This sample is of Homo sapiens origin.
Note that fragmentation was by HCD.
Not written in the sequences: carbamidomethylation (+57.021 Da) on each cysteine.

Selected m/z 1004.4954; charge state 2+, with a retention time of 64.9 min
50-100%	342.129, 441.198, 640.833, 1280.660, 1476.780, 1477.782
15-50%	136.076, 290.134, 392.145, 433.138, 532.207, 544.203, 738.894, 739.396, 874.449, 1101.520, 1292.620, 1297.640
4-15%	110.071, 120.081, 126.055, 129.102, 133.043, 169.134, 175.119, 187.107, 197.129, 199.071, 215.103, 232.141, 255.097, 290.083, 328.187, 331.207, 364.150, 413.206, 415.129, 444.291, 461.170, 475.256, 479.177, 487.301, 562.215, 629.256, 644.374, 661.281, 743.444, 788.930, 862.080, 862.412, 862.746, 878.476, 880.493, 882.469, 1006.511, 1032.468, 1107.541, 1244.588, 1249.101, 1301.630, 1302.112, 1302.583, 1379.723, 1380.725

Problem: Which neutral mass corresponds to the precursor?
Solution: With 1.00728 as the proton mass, (m/z − 1.00728) × 2 = 2006.976 Da.

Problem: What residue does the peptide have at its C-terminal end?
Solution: The residue is arginine (R).

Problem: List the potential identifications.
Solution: (+42.01)-TECVPVPSSEHVAEIVGR
Conf.: near certain

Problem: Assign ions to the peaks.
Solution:
1477.782	y14 M+1
1476.780	y14
1280.660	y12
640.833	y12++
433.138	b3
739.396	y14++ M+1
738.894	y14++
532.207	b4
255.097	b2-H2O
880.493	y8
644.374	y6
133.043	immonium C(cam)
331.207	y3
444.291	y4
232.141	y2
415.129	b3-H2O
743.444	y7
629.256	b5
175.119	y1
1380.725	y13 M+1
110.071	immonium H
1379.723	y13

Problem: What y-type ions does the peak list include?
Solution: y1, y2, y3, y4, y6, y7, y8, y12, y13 and y14.